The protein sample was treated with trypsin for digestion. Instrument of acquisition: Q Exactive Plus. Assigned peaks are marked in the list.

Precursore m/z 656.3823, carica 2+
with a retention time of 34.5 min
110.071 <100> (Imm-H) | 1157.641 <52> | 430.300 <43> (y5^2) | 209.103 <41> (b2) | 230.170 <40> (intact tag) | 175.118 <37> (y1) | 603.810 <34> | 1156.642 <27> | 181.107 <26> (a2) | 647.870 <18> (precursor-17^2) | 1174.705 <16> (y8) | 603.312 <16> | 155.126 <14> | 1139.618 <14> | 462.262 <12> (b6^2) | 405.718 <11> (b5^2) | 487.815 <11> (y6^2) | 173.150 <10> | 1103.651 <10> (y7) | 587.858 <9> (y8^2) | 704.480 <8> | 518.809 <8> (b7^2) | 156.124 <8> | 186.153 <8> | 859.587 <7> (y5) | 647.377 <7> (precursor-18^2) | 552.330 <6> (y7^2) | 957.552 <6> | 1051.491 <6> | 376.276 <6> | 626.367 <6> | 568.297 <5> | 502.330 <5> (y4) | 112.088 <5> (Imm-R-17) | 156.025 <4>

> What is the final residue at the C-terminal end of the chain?
Arginine (R)

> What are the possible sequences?
HAEDK(tmt)LITR (firm)

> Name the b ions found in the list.
b2, b5, b6 and b7.

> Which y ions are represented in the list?
y1, y4, y5, y6, y7 and y8.

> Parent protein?
Alpha-1-acid glycoprotein (ORM1, Q3SZR3), residues 74 to 82; number of other genes with the same peptide: 1.

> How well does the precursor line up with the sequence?
The m/z should be 656.3827 in theory, so the error is -0.7 ppm.